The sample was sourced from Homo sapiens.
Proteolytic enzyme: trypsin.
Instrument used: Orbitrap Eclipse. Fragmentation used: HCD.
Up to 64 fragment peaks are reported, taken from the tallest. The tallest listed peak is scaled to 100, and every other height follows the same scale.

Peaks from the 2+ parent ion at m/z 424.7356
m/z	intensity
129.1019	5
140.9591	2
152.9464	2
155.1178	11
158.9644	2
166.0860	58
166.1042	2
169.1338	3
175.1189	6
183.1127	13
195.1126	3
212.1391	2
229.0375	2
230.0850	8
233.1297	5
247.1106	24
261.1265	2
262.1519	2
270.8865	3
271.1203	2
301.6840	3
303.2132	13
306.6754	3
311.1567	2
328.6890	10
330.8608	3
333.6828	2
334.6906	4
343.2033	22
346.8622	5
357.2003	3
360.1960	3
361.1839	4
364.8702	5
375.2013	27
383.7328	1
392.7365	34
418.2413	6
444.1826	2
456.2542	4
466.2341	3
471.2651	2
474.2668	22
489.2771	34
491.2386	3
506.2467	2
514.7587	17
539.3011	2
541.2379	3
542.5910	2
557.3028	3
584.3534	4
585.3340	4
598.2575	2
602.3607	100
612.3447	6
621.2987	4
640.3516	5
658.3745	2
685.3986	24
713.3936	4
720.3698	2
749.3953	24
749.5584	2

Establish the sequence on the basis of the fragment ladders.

Charge 2+ and m/z 424.7356 put the neutral mass of the precursor at 847.457 Da.

Beginning at water plus a proton (19.018), read the y ions from the C-terminus:
y2 303.2132: +284.1954 = a gap that may be K + R (this step gives no order)
y3 418.2413: +115.0281 = D
y4 489.2771: +71.0358 = A
y5 602.3607: +113.0836 = L/I
y6 749.3953: +147.0346 = M(+15.99)
Intact peptide (MH+) less the final y ion: 99.07 = V

b ions: N-terminus first, starting mass one proton (1.007):
b2 247.1106: +246.1033 = a gap that may be M(+15.99) + V (this step gives no order)
b3 360.1960: +113.0854 = L/I

So far the sequence reads VM[+15.9949]LAD[gap 284.1954], with masses in place of the unread parts. Mass does not tell L from I, so L stands for either.

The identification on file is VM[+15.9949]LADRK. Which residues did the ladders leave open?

RK weighs 284.196, for the gap of 284.1954.
The peptide's calculated mass is 847.459 Da.

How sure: 0.99
Fragment annotation:
m/z 129.1019: y1-18
m/z 183.1127: b2-64
m/z 233.1297: internal-M[+15.9949]L-28
m/z 247.1106: b2
m/z 261.1265: internal-M[+15.9949]L
m/z 301.6840: y5^2
m/z 303.2132: y2
m/z 343.2033: y6-64^2
m/z 360.1960: b3
m/z 375.2013: y6^2
m/z 392.7365: parent-64^2
m/z 418.2413: y3
m/z 456.2542: internal-LADR
m/z 471.2651: y4-18
m/z 489.2771: y4
m/z 584.3534: y5-18
m/z 585.3340: y5-17
m/z 602.3607: y5
m/z 685.3986: y6-64
m/z 749.3953: y6